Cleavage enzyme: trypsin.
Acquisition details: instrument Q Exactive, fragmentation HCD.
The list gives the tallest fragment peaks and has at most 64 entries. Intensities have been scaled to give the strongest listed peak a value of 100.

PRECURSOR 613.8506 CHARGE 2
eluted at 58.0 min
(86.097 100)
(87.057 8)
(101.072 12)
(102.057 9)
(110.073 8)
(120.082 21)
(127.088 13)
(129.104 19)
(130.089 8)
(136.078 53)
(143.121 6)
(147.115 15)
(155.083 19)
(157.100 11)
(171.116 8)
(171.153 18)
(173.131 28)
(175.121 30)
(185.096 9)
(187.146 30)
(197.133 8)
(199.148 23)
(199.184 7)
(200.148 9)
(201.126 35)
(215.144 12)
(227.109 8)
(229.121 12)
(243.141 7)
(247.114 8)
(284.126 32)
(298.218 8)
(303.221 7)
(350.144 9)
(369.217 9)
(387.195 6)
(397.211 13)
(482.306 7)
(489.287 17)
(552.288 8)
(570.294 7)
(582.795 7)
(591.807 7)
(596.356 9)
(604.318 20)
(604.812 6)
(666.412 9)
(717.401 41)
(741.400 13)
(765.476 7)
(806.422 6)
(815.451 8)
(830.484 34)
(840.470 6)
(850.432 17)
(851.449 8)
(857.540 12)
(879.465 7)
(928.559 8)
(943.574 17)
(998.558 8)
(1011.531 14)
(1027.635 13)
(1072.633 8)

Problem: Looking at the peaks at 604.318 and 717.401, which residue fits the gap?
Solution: A residue mass of 113.084, that of leucine or isoleucine (L/I), matches the observed gap of 113.083.

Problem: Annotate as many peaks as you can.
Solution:
  86.10 immonium L/I
  717.40 y6
  830.48 y7
  284.13 b3
  175.12 y1
  604.32 y5
  155.08 b2
  943.57 y8
  489.29 y4
  127.09 a2
  397.21 b4
  369.22 a4
  102.06 immonium E
  87.06 immonium N
  1072.63 y9

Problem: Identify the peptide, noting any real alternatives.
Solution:
* GPELLLDSNIR (confident)

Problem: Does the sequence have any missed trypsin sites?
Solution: No missed cleavages.

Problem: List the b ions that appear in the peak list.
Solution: b2, b3 and b4.